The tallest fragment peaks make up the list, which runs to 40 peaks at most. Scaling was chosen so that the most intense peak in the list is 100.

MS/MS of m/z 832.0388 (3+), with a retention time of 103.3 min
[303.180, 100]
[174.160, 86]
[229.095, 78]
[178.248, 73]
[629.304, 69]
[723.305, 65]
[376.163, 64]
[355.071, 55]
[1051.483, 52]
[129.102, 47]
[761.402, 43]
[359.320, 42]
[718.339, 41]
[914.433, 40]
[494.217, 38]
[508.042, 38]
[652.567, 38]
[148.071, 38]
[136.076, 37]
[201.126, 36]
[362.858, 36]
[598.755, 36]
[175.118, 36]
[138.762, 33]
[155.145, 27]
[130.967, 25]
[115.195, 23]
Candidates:
- NNFYYQLNGVDDHGIDNPDQR (90%)
Modified residues: none
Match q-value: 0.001
Protein match: ABC transporter domain-containing protein (pmp-5, H2L034)
Location: 122-142
Observed mass: 2493.095 Da
Residues the ladder does not order: Y4-D12, G14-D16, N17-D19
Marked peaks:
[303.180, 100] = y2
[174.160, 86] = none
[229.095, 78] = b2
[178.248, 73] = none
[629.304, 69] = y5
[723.305, 65] = none
[376.163, 64] = b3
[355.071, 55] = none
[1051.483, 52] = y9
[129.102, 47] = none
[761.402, 43] = none
[359.320, 42] = none
[718.339, 41] = none
[914.433, 40] = y8
[494.217, 38] = none
[508.042, 38] = none
[652.567, 38] = none
[148.071, 38] = none
[136.076, 37] = immonium Y
[201.126, 36] = none
[362.858, 36] = none
[598.755, 36] = none
[175.118, 36] = y1
[138.762, 33] = none
[155.145, 27] = none
[130.967, 25] = none
[115.195, 23] = none

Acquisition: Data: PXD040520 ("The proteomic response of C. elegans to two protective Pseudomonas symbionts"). Source species: Caenorhabditis elegans. The sample: material: whole body; genotype: wild type; treatment: Escherichia coli OP50 (control); time: 12 h post L4 (young adult); medium: peptone-free medium plates. Protease: trypsin. For these measurements the instrument was Orbitrap Fusion Lumos and fragmentation was done by HCD.